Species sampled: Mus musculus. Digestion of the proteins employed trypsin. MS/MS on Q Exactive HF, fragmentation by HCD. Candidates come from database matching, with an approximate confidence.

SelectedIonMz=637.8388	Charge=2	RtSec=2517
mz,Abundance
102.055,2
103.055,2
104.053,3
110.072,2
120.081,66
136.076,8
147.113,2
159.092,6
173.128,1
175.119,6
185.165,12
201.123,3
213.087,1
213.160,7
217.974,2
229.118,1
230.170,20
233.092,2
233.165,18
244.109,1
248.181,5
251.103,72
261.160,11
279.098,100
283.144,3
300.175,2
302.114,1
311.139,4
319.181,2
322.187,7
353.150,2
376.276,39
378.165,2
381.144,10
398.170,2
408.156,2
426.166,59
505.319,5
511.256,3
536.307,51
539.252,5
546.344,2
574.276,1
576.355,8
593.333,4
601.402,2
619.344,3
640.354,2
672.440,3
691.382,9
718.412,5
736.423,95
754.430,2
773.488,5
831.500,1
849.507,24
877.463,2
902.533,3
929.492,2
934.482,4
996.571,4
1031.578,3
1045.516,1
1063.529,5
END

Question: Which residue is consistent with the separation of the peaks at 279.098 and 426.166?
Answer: The spacing comes out at 147.068. That corresponds to phenylalanine (F), residue mass 147.068.

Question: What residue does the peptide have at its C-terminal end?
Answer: Lysine (K).

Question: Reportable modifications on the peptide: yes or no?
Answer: Yes. On the peptide: carbamidomethylation on C7 and a TMT 6/10/11-plex tag on K8.

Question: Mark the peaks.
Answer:
* 120.08 = Imm-F
* 136.08 = Imm-Y
* 173.13 = VT-CO internal
* 185.17 = IV-CO internal
* 201.12 = VT internal
* 213.16 = IV internal
* 230.17 = tag ion
* 233.17 = FI-CO internal
* 251.10 = a2
* 261.16 = FI internal
* 279.10 = b2
* 283.14 = YF-CO internal
* 311.14 = YF internal
* 376.28 = y1
* 398.17 = a3
* 408.16 = b3-H2O
* 426.17 = b3
* 511.26 = a4
* 536.31 = y2
* 539.25 = b4
* 619.34 = y3-H2O
* 718.41 = y4-H2O
* 736.42 = y4
* 831.50 = y5-H2O
* 849.51 = y5
* 996.57 = y6

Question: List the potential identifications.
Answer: DYFIVTC[Carbamidomethyl]K[TMT6plex] [98%]

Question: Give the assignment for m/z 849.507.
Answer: That peak, m/z 849.507, is y5: the last 5 residues (IVTCK), charge 1+.

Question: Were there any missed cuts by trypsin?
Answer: No missed cleavages.